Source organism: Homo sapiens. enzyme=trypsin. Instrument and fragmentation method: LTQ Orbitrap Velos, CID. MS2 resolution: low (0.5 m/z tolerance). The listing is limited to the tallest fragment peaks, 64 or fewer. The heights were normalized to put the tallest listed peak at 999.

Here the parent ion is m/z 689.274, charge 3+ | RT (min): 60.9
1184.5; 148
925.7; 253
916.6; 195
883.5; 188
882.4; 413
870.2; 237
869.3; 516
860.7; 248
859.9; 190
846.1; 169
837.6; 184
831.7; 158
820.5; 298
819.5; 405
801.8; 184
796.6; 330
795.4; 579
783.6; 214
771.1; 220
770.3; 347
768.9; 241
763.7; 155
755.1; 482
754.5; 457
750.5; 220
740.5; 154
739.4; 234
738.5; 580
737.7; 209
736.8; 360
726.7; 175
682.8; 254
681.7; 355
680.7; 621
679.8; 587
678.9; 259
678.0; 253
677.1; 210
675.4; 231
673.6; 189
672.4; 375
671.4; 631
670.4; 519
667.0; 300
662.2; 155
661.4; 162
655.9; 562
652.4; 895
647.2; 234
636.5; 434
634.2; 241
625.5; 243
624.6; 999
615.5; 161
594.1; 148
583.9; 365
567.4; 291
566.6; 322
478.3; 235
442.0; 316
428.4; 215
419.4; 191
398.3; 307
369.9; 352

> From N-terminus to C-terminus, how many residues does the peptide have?
Peptide length = 18 residues.

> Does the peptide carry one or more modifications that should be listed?
No modifications to list.

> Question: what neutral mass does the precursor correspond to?
2064.800 Da, from (m/z − 1.00728) × 3.

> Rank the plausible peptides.
SEMGPWMDSYSGPYGDMR
Confidence: 0.99
Close rivals: none

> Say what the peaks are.
y6^2+ = 369.9, y7^2+ = 398.3, y8^2+ = 442.0, y4 = 478.3, y10^2+ = 566.6, b10-18^2+ = 583.9, y11^2+ = 624.6, b11^2+ = 636.5, b12-18^2+ = 655.9, y6 = 738.5, y6 iso1 = 739.4, y7 = 795.4, y7 iso1 = 796.6, b7 = 819.5, y14^2+ = 831.7, y15^2+ = 859.9, y8 = 882.4, y8 iso1 = 883.5, y16-18^2+ or b8-18 = 916.6, y16^2+ = 925.7, b10 = 1184.5

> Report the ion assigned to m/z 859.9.
Ion y15^2+ is the peak at m/z 859.9: the last 15 residues (GPWMDSYSGPYGDMR), charge 2+.

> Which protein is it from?
Androgen receptor (AR, P10275), residues 522 to 539.